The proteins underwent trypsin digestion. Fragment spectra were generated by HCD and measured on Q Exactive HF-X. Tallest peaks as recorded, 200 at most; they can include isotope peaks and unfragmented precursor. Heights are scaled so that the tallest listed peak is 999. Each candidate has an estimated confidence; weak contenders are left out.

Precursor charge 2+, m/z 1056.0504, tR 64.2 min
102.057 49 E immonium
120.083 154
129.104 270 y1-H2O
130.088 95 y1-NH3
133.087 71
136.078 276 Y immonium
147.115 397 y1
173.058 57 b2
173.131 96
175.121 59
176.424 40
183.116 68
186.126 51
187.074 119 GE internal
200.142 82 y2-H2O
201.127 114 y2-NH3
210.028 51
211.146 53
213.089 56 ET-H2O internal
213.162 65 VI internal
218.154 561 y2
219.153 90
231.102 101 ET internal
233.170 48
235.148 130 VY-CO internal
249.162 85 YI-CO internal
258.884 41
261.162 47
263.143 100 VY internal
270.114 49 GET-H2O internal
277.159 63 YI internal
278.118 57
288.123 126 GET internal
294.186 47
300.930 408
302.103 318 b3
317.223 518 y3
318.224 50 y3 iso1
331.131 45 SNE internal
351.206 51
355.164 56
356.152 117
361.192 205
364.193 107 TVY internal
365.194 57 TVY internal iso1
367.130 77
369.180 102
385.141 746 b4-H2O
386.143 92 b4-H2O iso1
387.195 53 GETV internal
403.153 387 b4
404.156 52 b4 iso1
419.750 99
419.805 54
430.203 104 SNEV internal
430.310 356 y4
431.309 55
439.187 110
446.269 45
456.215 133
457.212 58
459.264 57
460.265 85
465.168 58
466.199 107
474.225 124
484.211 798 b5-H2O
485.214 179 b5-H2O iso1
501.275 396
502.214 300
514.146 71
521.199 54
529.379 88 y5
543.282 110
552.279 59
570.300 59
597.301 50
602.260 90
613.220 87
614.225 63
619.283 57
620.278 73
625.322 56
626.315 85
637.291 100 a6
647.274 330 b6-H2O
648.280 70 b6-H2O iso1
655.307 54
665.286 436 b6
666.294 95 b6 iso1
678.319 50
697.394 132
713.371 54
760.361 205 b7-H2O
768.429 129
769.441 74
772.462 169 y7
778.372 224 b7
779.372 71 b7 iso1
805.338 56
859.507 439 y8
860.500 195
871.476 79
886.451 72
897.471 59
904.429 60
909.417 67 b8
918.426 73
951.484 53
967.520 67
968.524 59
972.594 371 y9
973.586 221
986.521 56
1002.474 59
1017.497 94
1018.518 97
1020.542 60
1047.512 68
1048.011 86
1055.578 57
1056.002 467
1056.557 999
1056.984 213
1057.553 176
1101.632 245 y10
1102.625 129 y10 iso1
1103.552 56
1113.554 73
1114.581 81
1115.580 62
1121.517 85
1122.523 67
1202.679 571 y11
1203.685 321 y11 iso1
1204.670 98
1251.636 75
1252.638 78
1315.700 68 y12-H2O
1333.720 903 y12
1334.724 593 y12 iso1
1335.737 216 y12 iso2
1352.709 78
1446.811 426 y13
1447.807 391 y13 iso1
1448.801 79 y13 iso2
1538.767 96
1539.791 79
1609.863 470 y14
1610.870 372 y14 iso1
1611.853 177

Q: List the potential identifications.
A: DGETVYIMTELSNEVIVAK
Confidence in the match: confident
Lower-ranked matches: none close

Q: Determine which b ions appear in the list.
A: b2, b3, b4, b6, b7 and b8.

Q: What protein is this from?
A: 6-phosphogluconolactonase (CNY62_03830, A0A1D2L2R4, Brochothrix thermosphacta), residues 202 to 220; number of other genes with the same peptide: 1.

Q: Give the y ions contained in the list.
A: y1, y2, y3, y4, y5, y7, y8, y9, y10, y11, y12, y13 and y14.